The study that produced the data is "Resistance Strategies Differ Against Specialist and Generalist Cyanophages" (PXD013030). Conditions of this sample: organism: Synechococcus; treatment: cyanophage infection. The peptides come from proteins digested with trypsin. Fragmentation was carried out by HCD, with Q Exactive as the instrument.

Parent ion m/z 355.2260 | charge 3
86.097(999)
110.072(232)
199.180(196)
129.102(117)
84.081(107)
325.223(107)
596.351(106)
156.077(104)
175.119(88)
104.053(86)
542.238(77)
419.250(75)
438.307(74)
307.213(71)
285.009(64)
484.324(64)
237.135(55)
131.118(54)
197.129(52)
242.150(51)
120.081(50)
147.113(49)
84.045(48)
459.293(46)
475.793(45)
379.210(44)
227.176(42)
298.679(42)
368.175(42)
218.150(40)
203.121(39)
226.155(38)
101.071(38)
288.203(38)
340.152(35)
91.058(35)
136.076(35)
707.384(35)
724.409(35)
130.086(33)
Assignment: LLLQHLQAK
P(correct): 0.99
Other contenders: n/a
PTMs: none | Calculated mass: 1062.6550 Da | Mass error: +1.1 ppm | Share of listed intensity explained: 66% | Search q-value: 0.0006 | Order not fixed by the main ion series: L6-Q7
Interpreted peaks:
86.097	immonium L/I
110.072	immonium H
199.180	a2
129.102	y1-H2O
84.081	immonium K-NH3
596.351	y5
419.250	y7++
242.150	internal-LQ
147.113	y1
84.045	immonium Q-NH3
459.293	y4
475.793	y8++
379.210	internal-LQH
227.176	b2
298.679	y5++
218.150	y2
101.071	immonium Q
707.384	y6-NH3
724.409	y6
130.086	y1-NH3